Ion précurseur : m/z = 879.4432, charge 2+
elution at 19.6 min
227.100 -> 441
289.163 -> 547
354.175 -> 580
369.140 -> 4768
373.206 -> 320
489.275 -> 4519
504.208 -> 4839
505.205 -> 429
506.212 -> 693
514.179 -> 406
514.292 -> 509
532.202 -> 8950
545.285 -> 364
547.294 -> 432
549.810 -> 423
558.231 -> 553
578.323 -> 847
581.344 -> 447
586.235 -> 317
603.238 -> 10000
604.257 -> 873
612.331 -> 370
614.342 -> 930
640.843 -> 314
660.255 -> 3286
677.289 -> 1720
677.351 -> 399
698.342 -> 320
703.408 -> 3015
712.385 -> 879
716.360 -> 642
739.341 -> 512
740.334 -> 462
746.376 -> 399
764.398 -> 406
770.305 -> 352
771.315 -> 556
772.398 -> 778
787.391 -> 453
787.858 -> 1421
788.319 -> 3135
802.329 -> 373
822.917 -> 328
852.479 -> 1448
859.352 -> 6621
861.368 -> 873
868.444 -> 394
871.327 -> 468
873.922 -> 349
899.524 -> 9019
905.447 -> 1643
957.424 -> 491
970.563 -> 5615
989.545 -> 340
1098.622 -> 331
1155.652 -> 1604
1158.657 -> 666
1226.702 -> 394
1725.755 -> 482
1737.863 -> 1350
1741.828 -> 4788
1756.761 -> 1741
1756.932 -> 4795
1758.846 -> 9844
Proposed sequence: VN(-nh3)GDYAGQAPVTLSLNR
Estimated confidence: moderate, 70%
Precursor neutral mass: 1756.872 Da
Peak labels:
y2 289.16
GQAP internal 354.18
b4 369.14
y4 489.28
a5 504.21
b5 532.20
y10(2+) 549.81
y11(2+) 578.32
b6 603.24
b7 660.26
y6 703.41
b8-18 770.31
y15-18(2+) 772.40
b8 788.32
b9 859.35
y8 899.52
y9 970.56
y10 1098.62
y11 1155.65
y12 1226.70

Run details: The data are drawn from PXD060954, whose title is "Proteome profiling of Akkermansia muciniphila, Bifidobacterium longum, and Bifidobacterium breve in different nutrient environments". Species sampled: Akkermansia muciniphila ATCC BAA-835. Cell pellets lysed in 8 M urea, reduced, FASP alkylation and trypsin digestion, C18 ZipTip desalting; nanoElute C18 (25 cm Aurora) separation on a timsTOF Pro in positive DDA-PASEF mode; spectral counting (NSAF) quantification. Experimental condition: strain: ATCC BAA-835; treatment: monoculture; medium: BHI base medium; material: cell pellet; time: 24 h. The proteins underwent trypsin digestion. The measurements were made on timsTOF Pro.